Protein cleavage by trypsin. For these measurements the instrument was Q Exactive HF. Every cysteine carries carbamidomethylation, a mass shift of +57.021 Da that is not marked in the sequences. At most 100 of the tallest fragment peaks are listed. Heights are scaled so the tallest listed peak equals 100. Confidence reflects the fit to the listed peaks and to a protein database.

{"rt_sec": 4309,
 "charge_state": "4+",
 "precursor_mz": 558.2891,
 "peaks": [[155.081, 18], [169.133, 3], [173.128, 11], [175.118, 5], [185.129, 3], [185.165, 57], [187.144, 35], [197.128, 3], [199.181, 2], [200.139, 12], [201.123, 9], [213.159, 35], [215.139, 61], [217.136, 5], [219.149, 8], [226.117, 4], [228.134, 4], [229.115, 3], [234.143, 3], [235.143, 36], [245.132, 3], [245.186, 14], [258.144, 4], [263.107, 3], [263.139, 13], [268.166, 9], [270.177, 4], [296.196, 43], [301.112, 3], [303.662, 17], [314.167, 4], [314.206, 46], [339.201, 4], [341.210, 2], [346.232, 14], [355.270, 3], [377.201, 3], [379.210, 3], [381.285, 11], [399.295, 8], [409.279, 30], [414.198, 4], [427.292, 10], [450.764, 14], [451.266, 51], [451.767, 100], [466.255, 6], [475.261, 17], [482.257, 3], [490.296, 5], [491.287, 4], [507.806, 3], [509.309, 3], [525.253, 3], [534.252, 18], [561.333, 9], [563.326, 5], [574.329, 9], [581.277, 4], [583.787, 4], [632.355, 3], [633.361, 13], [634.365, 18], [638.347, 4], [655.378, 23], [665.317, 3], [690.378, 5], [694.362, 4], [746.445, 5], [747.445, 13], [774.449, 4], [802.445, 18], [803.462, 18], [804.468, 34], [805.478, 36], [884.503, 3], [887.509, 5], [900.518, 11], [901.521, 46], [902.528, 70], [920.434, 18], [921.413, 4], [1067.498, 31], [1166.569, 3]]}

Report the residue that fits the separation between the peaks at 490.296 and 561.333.
The interval measures 71.037 and matches alanine (A), residue mass 71.037.

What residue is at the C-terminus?
K (lysine).

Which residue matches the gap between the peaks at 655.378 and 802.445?
Measured gap 147.067 versus residue mass 147.068: a match to phenylalanine (F).

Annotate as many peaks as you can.
490.296 (y4), 561.333 (y5 +A), 690.378 (y6 +E), 920.434 (y8 +DD), 1067.498 (y9 +F), 534.252 (y9²⁺), 1166.569 (y10 +V), 583.787 (y10²⁺), 665.317 (y11²⁺ +Y), 355.270 (b3 +KII), 655.378 (b6 +GNE), 802.445 (b7 +F), 901.521 (b8 +V), 451.266 (b8²⁺), 258.144 (y2-NH3), 525.253 (y9-H2O²⁺), 169.133 (b3-H2O²⁺), 509.309 (b5-NH3), 638.347 (b6-NH3), 774.449 (a7), 301.112 (int. GNE), 414.198 (int. IGNE)

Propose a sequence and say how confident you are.
KIIGNEFVYVFDDEASKQK, probability 0.99

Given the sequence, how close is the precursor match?
The error is -2.0 ppm relative to the theoretical m/z of 558.2902.

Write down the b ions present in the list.
b3, b6, b7 and b8.

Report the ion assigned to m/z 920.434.
The ion observed at m/z 920.434 is y8. It represents the last 8 residues (DDEASKQK), charge 1+.

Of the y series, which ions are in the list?
y4, y5, y6, y8, y9, y10 and y11.